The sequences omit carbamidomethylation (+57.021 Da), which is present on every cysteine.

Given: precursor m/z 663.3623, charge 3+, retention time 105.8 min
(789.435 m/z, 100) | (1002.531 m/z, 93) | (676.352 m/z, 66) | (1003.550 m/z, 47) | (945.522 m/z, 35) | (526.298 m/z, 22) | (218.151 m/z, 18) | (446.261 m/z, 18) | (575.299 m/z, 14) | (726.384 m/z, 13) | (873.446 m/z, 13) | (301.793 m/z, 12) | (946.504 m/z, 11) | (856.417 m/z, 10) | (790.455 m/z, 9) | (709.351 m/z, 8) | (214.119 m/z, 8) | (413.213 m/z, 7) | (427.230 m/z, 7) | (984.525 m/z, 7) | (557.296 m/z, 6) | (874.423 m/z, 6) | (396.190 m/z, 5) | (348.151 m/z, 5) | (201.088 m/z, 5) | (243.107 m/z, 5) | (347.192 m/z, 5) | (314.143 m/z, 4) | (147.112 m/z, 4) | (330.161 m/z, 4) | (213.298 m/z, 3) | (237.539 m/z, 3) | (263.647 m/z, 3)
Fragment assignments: 147.112: y1 | 201.088: int. AE | 214.119: b2 | 218.151: y2 | 243.107: int. NQ | 314.143: int. NQA | 330.161: y3-NH3 | 347.192: y3 | 396.190: b4-NH3 | 413.213: b4 | 427.230: int. NQAI | 446.261: y4 | 526.298: b5 | 557.296: y5-H2O | 575.299: y5 | 676.352: y6 | 709.351: b7-NH3 | 726.384: b7 | 789.435: y7 | 856.417: b8-NH3 | 873.446: b8 | 945.522: y9 | 984.525: y10-H2O | 1002.531: y10
Top candidate: VNQAIAEFLGGVLTEVEAK
Estimated confidence: 0.99
Other candidates: nothing close
PTMs: none
Formula: C89H146N22O29
Calculated mass: 1987.0626 Da
Error: +1.2 ppm
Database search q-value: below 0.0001
Source protein: AB hydrolase-1 domain-containing protein (SMACR_06471, A0A8S8ZKK3)
Protein positions: 370-388
Species: Sordaria macrospora
Neutral mass: 1987.065 Da

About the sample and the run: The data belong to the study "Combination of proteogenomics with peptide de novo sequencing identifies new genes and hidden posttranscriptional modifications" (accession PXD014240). The biological source of the sample is Sordaria macrospora. The peptides result from digestion with trypsin.